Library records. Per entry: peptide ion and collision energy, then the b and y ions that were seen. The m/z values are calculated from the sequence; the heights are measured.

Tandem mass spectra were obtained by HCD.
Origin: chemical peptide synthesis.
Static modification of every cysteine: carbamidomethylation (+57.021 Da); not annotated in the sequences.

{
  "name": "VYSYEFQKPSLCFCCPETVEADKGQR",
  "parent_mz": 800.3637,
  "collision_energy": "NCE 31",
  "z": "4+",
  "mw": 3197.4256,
  "masses": [175.119, 244.651, 263.139, 302.164, 303.178, 337.683, 350.171, 360.199, 402.204, 410.542, 451.738, 488.294, 502.262, 517.229, 566.252, 566.783, 603.321, 615.310, 619.596, 642.277, 657.290, 674.358, 695.325, 718.652, 761.350, 775.340, 789.345, 803.401, 804.036, 848.875, 853.059, 896.073, 902.469, 917.404, 928.890, 950.428, 979.439, 985.432, 1003.517, 1028.948, 1033.793, 1077.474, 1132.559, 1141.522, 1198.523, 1205.551, 1229.612, 1279.085, 1343.607, 1389.643, 1549.673, 1696.742],
  "heights": [11, 5, 100, 1, 3, 6, 35, 23, 8, 1, 7, 45, 16, 3, 1, 3, 14, 62, 2, 4, 1, 23, 25, 4, 9, 13, 1, 39, 2, 11, 9, 7, 20, 1, 12, 7, 16, 3, 21, 3, 2, 50, 8, 11, 2, 3, 58, 3, 2, 13, 4, 1],
  "ann": ["y1", "y4++", "b2", "y5++", "y2", "y6++", "b3", "y3", "y7++", "y11+++", "y8++", "y4", "y9++", "y13+++", "y14+++", "y10++", "y5", "y11++", "y15+++", "b5", "y16+++", "y6", "y12++", "y18+++", "y19+++", "y13++", "b6", "y7", "y20+++", "y14++", "y21+++", "y22+++", "y8", "b7", "y15++", "y23+++", "y24+++", "y16++", "y9", "y17++", "y25+++", "y18++", "y10", "y19++", "b19++", "y20++", "y11", "y21++", "y22++", "y12", "y13", "y14"]
}

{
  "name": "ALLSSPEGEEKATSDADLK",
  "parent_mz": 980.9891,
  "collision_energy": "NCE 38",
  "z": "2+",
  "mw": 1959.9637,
  "masses": [147.113, 185.128, 260.197, 298.213, 375.224, 385.245, 446.261, 561.288, 632.307, 648.320, 745.354, 749.368, 820.405, 948.500, 1077.542, 1206.585, 1263.606, 1489.702],
  "heights": [45, 100, 72, 28, 8, 6, 23, 5, 4, 21, 32, 29, 25, 22, 8, 4, 21, 19],
  "ann": ["y1", "b2", "y2", "b3", "y3", "b4", "y4", "y5", "y12++", "y6", "y14++", "y7", "y8", "y9", "y10", "y11", "y12", "y14"]
}

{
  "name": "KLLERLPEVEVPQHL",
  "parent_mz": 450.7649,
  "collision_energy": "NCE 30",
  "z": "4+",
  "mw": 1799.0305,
  "masses": [132.102, 242.186, 247.640, 269.161, 297.174, 355.270, 377.253, 397.219, 425.779, 484.313, 490.300, 494.272, 539.835, 593.341, 604.356, 640.414, 653.890, 722.383, 753.498, 979.594, 1078.662, 1207.704],
  "heights": [8, 4, 45, 76, 2, 1, 5, 6, 5, 2, 63, 100, 64, 10, 84, 4, 2, 2, 6, 9, 4, 3],
  "ann": ["y1", "b2", "y4++", "y2", "y5++", "b3", "b6++", "y3", "b7++", "b4", "b8++", "y4", "b9++", "y5", "b10++", "b5", "b11++", "y6", "b6", "b8", "b9", "b10"]
}

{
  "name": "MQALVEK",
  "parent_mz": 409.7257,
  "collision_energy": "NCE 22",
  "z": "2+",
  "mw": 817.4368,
  "masses": [147.113, 260.106, 276.155, 331.143, 344.205, 375.224, 444.228, 488.308, 543.296, 559.345, 672.339, 687.404],
  "heights": [6, 36, 7, 8, 6, 8, 2, 10, 2, 100, 1, 46],
  "ann": ["y1", "b2", "y2", "b3", "y6++", "y3", "b4", "y4", "b5", "y5", "b6", "y6"]
}

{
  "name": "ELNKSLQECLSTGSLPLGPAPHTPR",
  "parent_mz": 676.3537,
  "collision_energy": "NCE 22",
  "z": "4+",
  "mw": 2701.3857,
  "masses": [175.119, 243.134, 272.172, 278.152, 304.169, 348.198, 357.177, 373.219, 385.893, 388.214, 416.725, 471.748, 473.267, 485.272, 510.278, 521.793, 551.763, 572.304, 578.335, 607.331, 621.851, 650.362, 651.822, 673.342, 685.388, 700.886, 744.402, 774.372, 775.421, 800.944, 813.446, 820.760, 832.442, 880.959, 942.489, 1042.579, 1102.520],
  "heights": [3, 9, 9, 2, 5, 7, 2, 5, 3, 5, 10, 6, 5, 2, 2, 100, 13, 5, 14, 14, 12, 52, 8, 6, 5, 42, 79, 5, 15, 14, 10, 6, 19, 6, 6, 18, 7],
  "ann": ["y1", "b2", "y2", "y8+++", "y5++", "y10+++", "b3", "y3", "y11+++", "y7++", "y8++", "b8++", "y9++", "b4", "y4", "y10++", "b9++", "b5", "y11++", "y5", "y12++", "y13++", "b11++", "y19+++", "b6", "y14++", "y15++", "b14++", "y7", "y16++", "b7", "y23+++", "y8", "y17++", "b8", "y10", "b9"]
}

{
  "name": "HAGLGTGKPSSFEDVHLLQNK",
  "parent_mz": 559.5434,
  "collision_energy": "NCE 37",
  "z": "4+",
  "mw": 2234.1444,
  "masses": [131.081, 147.113, 209.103, 261.156, 266.125, 376.724, 379.209, 389.214, 426.259, 436.230, 497.259, 502.298, 505.260, 537.278, 540.930, 548.293, 594.299, 615.382, 621.828, 635.315, 665.344, 692.828, 708.859, 722.394, 742.362, 752.441, 757.386, 810.892, 851.510, 966.537, 1095.579],
  "heights": [13, 53, 100, 48, 27, 43, 27, 21, 32, 26, 6, 51, 15, 21, 14, 9, 40, 58, 6, 6, 18, 30, 15, 25, 15, 35, 23, 7, 12, 12, 12],
  "ann": ["y2++", "y1", "b2", "y2", "b3", "y6++", "b4", "y3", "y7++", "b5", "b11++", "y4", "y13+++", "b6", "b16+++", "y9++", "b7", "y5", "y10++", "b13++", "y11++", "b14++", "y12++", "b8", "b15++", "y6", "y13++", "b16++", "y7", "y8", "y9"]
}

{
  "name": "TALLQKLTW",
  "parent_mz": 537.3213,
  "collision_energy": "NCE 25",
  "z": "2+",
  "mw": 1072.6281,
  "masses": [173.092, 205.097, 286.176, 306.145, 328.211, 338.195, 384.753, 394.737, 399.260, 419.229, 435.276, 451.279, 486.797, 527.319, 547.324, 655.414, 675.382, 768.498, 788.466, 869.545, 901.551, 972.588],
  "heights": [100, 70, 80, 45, 1, 1, 2, 6, 17, 2, 7, 51, 5, 8, 28, 6, 90, 33, 87, 50, 65, 4],
  "ann": ["b2", "y1", "b3", "y2", "b6++", "y5++", "b7++", "y6++", "b4", "y3", "b8++", "y7++", "y8++", "b5", "y4", "b6", "y5", "b7", "y6", "b8", "y7", "y8"]
}

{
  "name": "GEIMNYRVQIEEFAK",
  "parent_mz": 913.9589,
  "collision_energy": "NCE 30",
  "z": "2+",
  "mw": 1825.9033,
  "masses": [147.113, 187.071, 218.150, 300.155, 365.218, 494.261, 546.269, 602.811, 623.304, 667.332, 731.853, 736.388, 764.385, 805.388, 820.927, 840.906, 963.472, 1091.530, 1119.616, 1204.614, 1282.679, 1333.657, 1396.722, 1462.699, 1527.762, 1609.768, 1680.805],
  "heights": [75, 22, 88, 41, 73, 59, 8, 17, 42, 25, 35, 9, 16, 7, 72, 9, 32, 48, 8, 45, 6, 71, 9, 100, 16, 50, 43],
  "ann": ["y1", "b2", "y2", "b3", "y3", "y4", "b9++", "b10++", "y5", "b11++", "b12++", "y6", "y12++", "b13++", "y13++", "b14++", "b8", "b9", "y9", "b10", "y10", "b11", "y11", "b12", "y12", "b13", "b14"]
}

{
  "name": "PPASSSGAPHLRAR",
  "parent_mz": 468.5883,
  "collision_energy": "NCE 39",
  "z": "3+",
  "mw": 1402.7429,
  "masses": [175.119, 195.113, 246.156, 266.150, 375.230, 402.257, 410.749, 439.259, 482.775, 515.341, 526.291, 569.807, 605.326, 653.852, 655.305, 749.453, 877.511, 1051.576, 1138.608],
  "heights": [21, 7, 8, 3, 18, 1, 4, 8, 16, 4, 24, 95, 100, 92, 2, 11, 4, 3, 2],
  "ann": ["y1", "b2", "y2", "b3", "y6++", "y3", "y7++", "y8++", "y9++", "y4", "y10++", "y11++", "y12++", "y13++", "b8", "y6", "y8", "y10", "y11"]
}

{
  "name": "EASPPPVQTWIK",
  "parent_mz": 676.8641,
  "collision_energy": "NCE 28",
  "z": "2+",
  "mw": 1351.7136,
  "masses": [147.113, 201.087, 260.197, 288.119, 436.255, 446.276, 484.782, 533.308, 547.324, 576.824, 675.382, 774.451, 806.404, 871.504, 968.556, 1065.609, 1152.641],
  "heights": [6, 4, 3, 2, 5, 2, 33, 100, 2, 9, 3, 1, 2, 21, 36, 14, 3],
  "ann": ["y1", "b2", "y2", "b3", "y7++", "y3", "y8++", "y9++", "y4", "y10++", "y5", "y6", "b8", "y7", "y8", "y9", "y10"]
}

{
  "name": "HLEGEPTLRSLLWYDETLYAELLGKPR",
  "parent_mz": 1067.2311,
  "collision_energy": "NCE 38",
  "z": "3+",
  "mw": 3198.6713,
  "masses": [175.119, 251.150, 272.172, 400.267, 457.288, 566.257, 673.875, 683.456, 812.499, 883.536, 905.960, 970.481, 1046.599, 1159.683, 1260.731, 1317.718, 1389.774, 1410.750, 1475.271, 1504.801, 1531.813, 1532.822, 1667.864],
  "heights": [27, 100, 25, 10, 15, 14, 10, 25, 13, 20, 10, 7, 28, 7, 10, 21, 17, 9, 26, 16, 9, 26, 7],
  "ann": ["y1", "b2", "y2", "y3", "y4", "b5", "b12++", "y6", "y7", "y8", "b15++", "b16++", "y9", "y10", "y11", "y22++", "y12", "y24++", "y25++", "y13", "y26++", "b13", "y14"]
}

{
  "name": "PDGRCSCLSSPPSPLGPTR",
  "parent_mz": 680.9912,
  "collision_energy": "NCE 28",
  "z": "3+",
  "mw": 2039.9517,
  "masses": [175.119, 213.087, 320.692, 373.219, 412.735, 417.155, 426.210, 430.241, 461.261, 473.697, 504.777, 517.213, 543.325, 560.729, 586.240, 609.255, 640.378, 657.782, 701.298, 727.410, 824.462, 833.303, 886.433, 921.515, 946.387, 972.457, 1008.547, 1033.419, 1095.579, 1120.451],
  "heights": [2, 1, 5, 1, 4, 8, 1, 4, 100, 8, 4, 8, 1, 9, 1, 4, 12, 1, 2, 6, 39, 2, 1, 29, 4, 2, 7, 6, 5, 22],
  "ann": ["y1", "b2", "y6++", "y3", "y8++", "b7++", "b4", "y4", "y9++", "b8++", "y10++", "b9++", "y5", "b10++", "b5", "b11++", "y6", "b12++", "b13++", "y7", "y8", "b7", "y16++", "y9", "b8", "y18++", "y10", "b9", "y11", "b10"]
}

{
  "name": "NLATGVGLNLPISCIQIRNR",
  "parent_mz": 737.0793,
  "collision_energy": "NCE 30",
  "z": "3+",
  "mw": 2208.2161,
  "masses": [175.119, 228.134, 299.171, 400.219, 556.309, 628.848, 685.390, 742.412, 798.954, 827.464, 876.999, 905.509, 956.033, 991.552],
  "heights": [5, 40, 18, 4, 3, 15, 10, 24, 11, 89, 17, 67, 85, 100],
  "ann": ["y1", "b2", "b3", "b4", "b6", "y10++", "y11++", "y12++", "y13++", "y14++", "y15++", "y16++", "y17++", "y18++"]
}